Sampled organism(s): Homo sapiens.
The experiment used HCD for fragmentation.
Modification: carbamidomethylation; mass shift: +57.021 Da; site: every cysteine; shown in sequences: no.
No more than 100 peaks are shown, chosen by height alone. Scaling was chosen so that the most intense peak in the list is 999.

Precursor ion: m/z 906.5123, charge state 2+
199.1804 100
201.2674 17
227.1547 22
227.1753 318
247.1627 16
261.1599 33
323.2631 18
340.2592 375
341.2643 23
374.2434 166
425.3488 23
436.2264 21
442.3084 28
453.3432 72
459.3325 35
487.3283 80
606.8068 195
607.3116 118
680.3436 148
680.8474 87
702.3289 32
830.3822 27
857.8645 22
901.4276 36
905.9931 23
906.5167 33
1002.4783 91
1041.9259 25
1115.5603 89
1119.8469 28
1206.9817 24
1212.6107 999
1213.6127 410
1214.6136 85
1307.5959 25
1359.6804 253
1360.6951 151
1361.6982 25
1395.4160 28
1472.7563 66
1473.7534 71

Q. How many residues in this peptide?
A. Peptide length = 15 residues.

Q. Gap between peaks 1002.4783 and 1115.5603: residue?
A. For a gap of 113.0820, the match is leucine or isoleucine (L/I), with residue mass 113.0841.

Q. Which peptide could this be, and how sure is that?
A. LLLLFPLTAQHENFR, 99%

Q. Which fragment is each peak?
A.
436.23,y3
702.33,y5
830.38,y6
901.43,y7
1002.48,y8
1115.56,y9
1212.61,y10
606.81,y10 2+
1359.68,y11
680.34,y11 2+
1472.76,y12
227.18,b2
340.26,b3
453.34,b4
199.18,a2
425.35,a4
906.52,prec 2+
261.16,int. LF
374.24,int. LLF
487.33,int. LLLF
341.26,b3 M+1
607.31,y10 2+ M+1
680.85,y11 2+ M+1
1213.61,y10 M+1
1214.61,y10 M+2
1360.70,y11 M+1
1361.70,y11 M+2
1473.75,y12 M+1